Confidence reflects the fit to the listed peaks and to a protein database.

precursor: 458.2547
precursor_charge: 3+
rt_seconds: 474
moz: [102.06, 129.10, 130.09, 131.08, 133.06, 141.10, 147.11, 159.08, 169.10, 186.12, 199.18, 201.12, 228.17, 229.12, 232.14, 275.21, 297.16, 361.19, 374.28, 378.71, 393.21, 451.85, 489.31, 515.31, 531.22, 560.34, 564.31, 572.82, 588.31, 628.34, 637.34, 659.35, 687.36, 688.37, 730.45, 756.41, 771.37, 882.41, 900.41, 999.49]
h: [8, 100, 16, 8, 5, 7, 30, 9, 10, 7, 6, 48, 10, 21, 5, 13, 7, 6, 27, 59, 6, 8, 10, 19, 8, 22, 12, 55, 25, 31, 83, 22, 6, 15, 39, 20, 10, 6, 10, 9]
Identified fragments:
147.11  y_1 +K
275.21  y_2 +K
374.28  y_3 +V
489.31  y_4 +D
560.34  y_5 +A
730.45  y_7 +GI
515.31  y_10(2+) +NGK
572.82  y_11(2+) +D
637.34  y_12(2+) +E
229.12  b_2 +VE
999.49  b_10
129.10  y_1-H2O
130.09  y_1-NH3
564.31  y_11-NH3(2+)
628.34  y_12-H2O(2+)
201.12  a_2
186.12  int(GK)
228.17  int(VK)
102.06  imm. E
Best hit: VEDNGKGIADVKK
Confidence in the match: 99%
Elemental formula: C58H101N17O21
Matched intensity: 68%
Cleavages seen: 9 of 12
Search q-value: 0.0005
From protein: Anti-sigma F factor (spoIIAB, A0A1M6HDA5)
Residues: 81-93
Neutral mass: 1371.742 Da
Order not fixed by the main ion series: N4-K6, G7-I8

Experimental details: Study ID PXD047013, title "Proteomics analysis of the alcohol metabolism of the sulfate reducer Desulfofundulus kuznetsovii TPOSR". Sample source (organism): Desulfofundulus sp. TPOSR. The sample: strain: TPOSR (DSM 110707); genome: GCF_011393055.1; material: cells; treatment: methanol (20 mM) as electron donor; time: mid-exponential phase. Digested with trypsin. MS instrument: Orbitrap Exploris 480 | fragmentation: HCD.